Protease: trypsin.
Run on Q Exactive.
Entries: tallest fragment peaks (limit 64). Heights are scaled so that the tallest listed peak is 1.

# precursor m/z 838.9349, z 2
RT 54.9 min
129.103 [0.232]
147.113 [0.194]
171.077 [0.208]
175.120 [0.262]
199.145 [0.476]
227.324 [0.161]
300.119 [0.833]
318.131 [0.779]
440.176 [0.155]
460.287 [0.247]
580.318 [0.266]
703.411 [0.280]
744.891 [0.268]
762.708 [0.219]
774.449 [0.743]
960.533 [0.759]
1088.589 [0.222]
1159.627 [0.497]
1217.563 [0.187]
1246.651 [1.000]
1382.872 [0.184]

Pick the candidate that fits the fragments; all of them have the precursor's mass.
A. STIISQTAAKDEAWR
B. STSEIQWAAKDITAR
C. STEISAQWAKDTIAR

(C)

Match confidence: 99%
Labelled peaks:
b2-H2O	171.077
y1	175.120
b3-H2O	300.119
b3	318.131
y4	460.287
y10^2	580.318
y6	703.411
y13^2	744.891
y7	774.449
y8	960.533
y9	1088.589
y10	1159.627
b11	1217.563
y11	1246.651